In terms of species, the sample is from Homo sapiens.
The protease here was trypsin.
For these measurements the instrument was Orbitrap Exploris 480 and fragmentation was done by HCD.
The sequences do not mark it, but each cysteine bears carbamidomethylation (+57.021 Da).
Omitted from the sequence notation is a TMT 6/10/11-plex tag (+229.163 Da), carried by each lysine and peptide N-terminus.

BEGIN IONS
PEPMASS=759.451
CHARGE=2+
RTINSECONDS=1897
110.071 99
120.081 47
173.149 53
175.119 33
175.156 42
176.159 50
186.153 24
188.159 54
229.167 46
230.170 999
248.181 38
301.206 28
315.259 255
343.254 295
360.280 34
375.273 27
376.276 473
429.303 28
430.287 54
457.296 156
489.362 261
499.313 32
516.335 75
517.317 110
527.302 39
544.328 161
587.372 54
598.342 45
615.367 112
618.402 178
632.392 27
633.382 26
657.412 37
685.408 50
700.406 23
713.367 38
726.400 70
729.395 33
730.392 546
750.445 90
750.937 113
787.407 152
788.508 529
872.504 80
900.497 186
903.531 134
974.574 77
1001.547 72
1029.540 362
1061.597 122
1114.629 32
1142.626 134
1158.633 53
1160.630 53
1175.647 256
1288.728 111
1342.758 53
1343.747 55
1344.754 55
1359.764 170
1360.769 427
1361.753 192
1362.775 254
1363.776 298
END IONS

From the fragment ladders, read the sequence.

The precursor's neutral mass is 1516.887 Da, given m/z 759.451 and charge 2+.

y ladder from the C-terminus, baseline water + proton = 19.018:
y1 376.276: +357.258 = K(+229.16)
y2 489.362: +113.086 = L/I
y3 618.402: +129.040 = E
y5 788.508: +170.106 = a gap, perhaps A + V, or G + L/I
y6 903.531: +115.023 = maybe D
y7 974.574: +71.043 = A
y8 1061.597: +87.023 = S
y9 1175.647: +114.050 = N
What is left from the last y ion to MH+: 342.25 = L/I with the terminal +229.16

The b-ion series, read from the N-terminus, with a start of 1.007 (one proton):
b1 343.254: +342.247 = L/I with the terminal +229.16
b2 457.296: +114.042 = N
b3 544.328: +87.032 = S
b4 615.367: +71.039 = A
b5 730.392: +115.025 = maybe D
b6 787.407: +57.015 = G
b7 900.497: +113.090 = L/I
b8 1029.540: +129.043 = E
b9 1142.626: +113.086 = L/I
From the final b ion to the whole peptide (MH+ minus water): 357.26 = K(+229.16)

These steps get as far as LNSA<gap 115.025>GLELK, leaving the gaps open. Leu and Ile weigh the same, so both are written L.

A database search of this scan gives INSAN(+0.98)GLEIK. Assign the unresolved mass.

N(+0.98) accounts for the 115.025 gap (calc. 115.027).
The peptide's calculated mass is 1516.887 Da.

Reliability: firm, 99%
Fragment ions:
mz,ion
230.170,tag ion
730.392,b5
788.508,y5
376.276,y1
1029.540,b8
343.254,b1
489.362,y2
1175.647,y9
315.259,a1
900.497,b7
618.402,y3
544.328,b3
457.296,b2
787.407,b6
1142.626,b9
903.531,y6
1061.597,y8
750.937,parent-NH3 2+
615.367,b4
750.445,parent-H2O 2+
872.504,a7
974.574,y7
516.335,a3
1001.547,a8
587.372,a4
598.342,b4-NH3
527.302,b3-NH3
713.367,b5-NH3
1114.629,a9
429.303,a2